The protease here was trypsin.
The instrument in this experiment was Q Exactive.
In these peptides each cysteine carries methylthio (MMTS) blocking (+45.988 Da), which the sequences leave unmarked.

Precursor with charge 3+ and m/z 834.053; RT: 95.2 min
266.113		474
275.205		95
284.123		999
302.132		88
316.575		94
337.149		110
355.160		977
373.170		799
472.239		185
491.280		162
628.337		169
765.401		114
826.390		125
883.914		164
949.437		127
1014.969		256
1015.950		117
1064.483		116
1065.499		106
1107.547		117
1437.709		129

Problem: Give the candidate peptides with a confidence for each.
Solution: [+42.0106]-ASTAVMMDVDSSGVNDLHHSEKK
Confidence: near certain

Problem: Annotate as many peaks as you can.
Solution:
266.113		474 unassigned
275.205		95 y2
284.123		999 b3-H2O
302.132		88 b3
316.575		94 unassigned
337.149		110 unassigned
355.160		977 b4-H2O
373.170		799 b4
472.239		185 b5
491.280		162 y4
628.337		169 y5
765.401		114 y6
826.390		125 y15++
883.914		164 y16++
949.437		127 y17++
1014.969		256 y18++
1015.950		117 unassigned
1064.483		116 y19++
1065.499		106 unassigned
1107.547		117 y9
1437.709		129 y13

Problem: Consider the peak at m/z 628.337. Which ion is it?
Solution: You are looking at y5 at m/z 628.337, which corresponds to the last 5 residues (HSEKK), charge 1+.

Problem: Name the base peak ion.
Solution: At m/z 284.123 the ion is b3-H2O, which denotes the first 3 residues (AST), charge 1+ after loss of water.

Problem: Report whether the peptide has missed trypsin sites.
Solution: The chain stayed uncut after K22, which makes 1.

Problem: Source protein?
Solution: 26S proteasome regulatory subunit RPN3 (RPN3, P40016), residues 2 to 24.